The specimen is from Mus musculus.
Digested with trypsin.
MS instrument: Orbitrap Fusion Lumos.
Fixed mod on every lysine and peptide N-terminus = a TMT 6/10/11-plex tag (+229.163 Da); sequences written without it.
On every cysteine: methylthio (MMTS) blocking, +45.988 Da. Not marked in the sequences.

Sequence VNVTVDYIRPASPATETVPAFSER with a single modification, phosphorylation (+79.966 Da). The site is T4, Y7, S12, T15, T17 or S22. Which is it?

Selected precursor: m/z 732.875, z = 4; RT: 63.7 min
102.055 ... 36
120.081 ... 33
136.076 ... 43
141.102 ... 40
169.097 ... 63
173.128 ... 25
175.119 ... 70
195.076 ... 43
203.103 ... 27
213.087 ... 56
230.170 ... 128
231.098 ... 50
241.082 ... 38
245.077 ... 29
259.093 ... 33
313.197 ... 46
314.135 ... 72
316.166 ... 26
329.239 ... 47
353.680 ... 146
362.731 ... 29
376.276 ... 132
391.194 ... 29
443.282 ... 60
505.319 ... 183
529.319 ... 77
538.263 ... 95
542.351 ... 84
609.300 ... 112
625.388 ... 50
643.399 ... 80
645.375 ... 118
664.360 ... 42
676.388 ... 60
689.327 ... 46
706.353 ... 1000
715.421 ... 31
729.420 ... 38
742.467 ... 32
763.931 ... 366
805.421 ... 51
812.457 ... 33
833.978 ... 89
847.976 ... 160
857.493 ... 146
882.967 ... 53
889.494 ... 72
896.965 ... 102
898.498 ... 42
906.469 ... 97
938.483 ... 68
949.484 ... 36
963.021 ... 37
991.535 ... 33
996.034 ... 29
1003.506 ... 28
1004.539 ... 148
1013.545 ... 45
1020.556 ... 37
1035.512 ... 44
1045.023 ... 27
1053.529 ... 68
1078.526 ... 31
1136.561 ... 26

Answer: S12 (VNVTVDYIRPAS[Phospho]PATETVPAFSER). With the modification on S12 there is a fit to b14(2+) at 896.965 and y10 at 1136.561; with it on T15 there is not. It is S12, and not Y7, that fits b9(2+) at 645.375, b11(2+) at 729.420 and b7 at 1020.556. Supporting ion data: b14(2+) at 896.965, y8 at 906.469 and y9 at 1035.512. Fit: S12, not T17.

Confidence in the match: very high, 99%
Fragment matches:
imm(E)	102.055
imm(F)	120.081
imm(Y)	136.076
internal PA-CO	141.102
internal PA	169.097
y1	175.119
internal TE-CO	203.103
internal TE-H2O	213.087
cleaved tag	230.170
internal TE	231.098
internal PAF	316.166
b1	329.239
y6(2+)	353.680
y3	391.194
b2	443.282
y4	538.263
b3	542.351
y5	609.300
b4-H2O	625.388
b4	643.399
b9(2+)	645.375
y6-NH3	689.327
y6	706.353
b11(2+)	729.420
b5	742.467
b12-H3PO4(2+)	763.931
y7	805.421
b13-H3PO4(2+)	812.457
b14-H3PO4(2+)	847.976
b6	857.493
b14(2+)	896.965
b15-H3PO4(2+)	898.498
y8	906.469
b15-H2O(2+)	938.483
b16-H3PO4(2+)	963.021
b16-NH3(2+)	1003.506
b17-H3PO4(2+)	1013.545
b7	1020.556
y9	1035.512
y19-H3PO4(2+)	1045.023
b17-H2O(2+)	1053.529
y10	1136.561